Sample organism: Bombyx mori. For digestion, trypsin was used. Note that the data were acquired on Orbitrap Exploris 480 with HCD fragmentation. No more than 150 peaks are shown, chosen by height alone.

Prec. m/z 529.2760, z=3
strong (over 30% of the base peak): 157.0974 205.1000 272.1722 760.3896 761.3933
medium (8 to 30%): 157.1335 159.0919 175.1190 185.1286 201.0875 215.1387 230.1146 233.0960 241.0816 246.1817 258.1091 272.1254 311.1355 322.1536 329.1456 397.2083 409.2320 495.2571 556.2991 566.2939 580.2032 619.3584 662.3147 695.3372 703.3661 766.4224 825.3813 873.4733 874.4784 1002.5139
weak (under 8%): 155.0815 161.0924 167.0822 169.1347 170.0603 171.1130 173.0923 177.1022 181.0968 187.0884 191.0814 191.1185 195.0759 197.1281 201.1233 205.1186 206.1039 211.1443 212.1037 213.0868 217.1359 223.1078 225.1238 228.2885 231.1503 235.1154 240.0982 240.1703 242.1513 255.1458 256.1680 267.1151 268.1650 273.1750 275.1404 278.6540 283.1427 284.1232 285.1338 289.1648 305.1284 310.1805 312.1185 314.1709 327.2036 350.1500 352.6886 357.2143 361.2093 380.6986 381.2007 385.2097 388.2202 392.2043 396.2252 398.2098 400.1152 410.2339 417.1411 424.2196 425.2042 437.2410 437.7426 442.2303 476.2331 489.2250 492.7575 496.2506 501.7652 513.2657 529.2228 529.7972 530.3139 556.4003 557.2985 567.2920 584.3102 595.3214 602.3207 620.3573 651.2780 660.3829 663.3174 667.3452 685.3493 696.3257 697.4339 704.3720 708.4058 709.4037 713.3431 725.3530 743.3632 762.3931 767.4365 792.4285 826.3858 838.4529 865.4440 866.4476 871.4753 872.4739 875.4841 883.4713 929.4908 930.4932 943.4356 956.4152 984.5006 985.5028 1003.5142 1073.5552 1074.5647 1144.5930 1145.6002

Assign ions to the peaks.
  175.1190 y1
  272.1722 y2
  409.2320 y3
  205.1186 y3++
  556.2991 y4
  278.6540 y4++
  703.3661 y5
  760.3896 y6
  380.6986 y6++
  873.4733 y7
  437.2410 y7++
  1002.5139 y8
  501.7652 y8++
  1073.5552 y9
  1144.5930 y10
  258.1091 b2
  329.1456 b3
  442.2303 b4
  513.2657 b5
  584.3102 b6
  713.3431 b7
  255.1458 y2-NH3
  392.2043 y3-NH3
  743.3632 y6-NH3
  984.5006 y8-H2O
  492.7575 y8-H2O++
  240.0982 b2-H2O
  241.0816 b2-NH3
  311.1355 b3-H2O
  312.1185 b3-NH3
  424.2196 b4-H2O
  425.2042 b4-NH3
  495.2571 b5-H2O
  566.2939 b6-H2O
  695.3372 b7-H2O
  696.3257 b7-NH3
  865.4440 b9-H2O
  230.1146 a2
  685.3493 a7
  157.1335 int. AI-CO
  171.1130 int. IG
  173.0923 int. EA-CO
  185.1286 int. AI
  201.0875 int. EA
  256.1680 int. AIA
  272.1254 int. AAE
  285.1338 int. FH
  314.1709 int. EAI
  327.2036 int. AIAA
  385.2097 int. EAIA
  489.2250 int. GFFH
  273.1750 y2 iso1
  381.2007 y6++ iso1
  410.2339 y3 iso1
  437.7426 y7++ iso1
  557.2985 y4 iso1
  567.2920 b6-H2O iso1
  704.3720 y5 iso1
  761.3933 y6 iso1
  762.3931 y6 iso2
  866.4476 b9-H2O iso1
  874.4784 y7 iso1
  875.4841 y7 iso2
  985.5028 y8-H2O iso1
  1003.5142 y8 iso1
  1074.5647 y9 iso1
  1145.6002 y10 iso1

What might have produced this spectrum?
QEAIAAEIGFFHPR
Estimated confidence: near certain

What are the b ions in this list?
b2, b3, b4, b5, b6 and b7.

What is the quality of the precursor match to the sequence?
A theoretical m/z of 529.2756 puts the error at +0.8 ppm.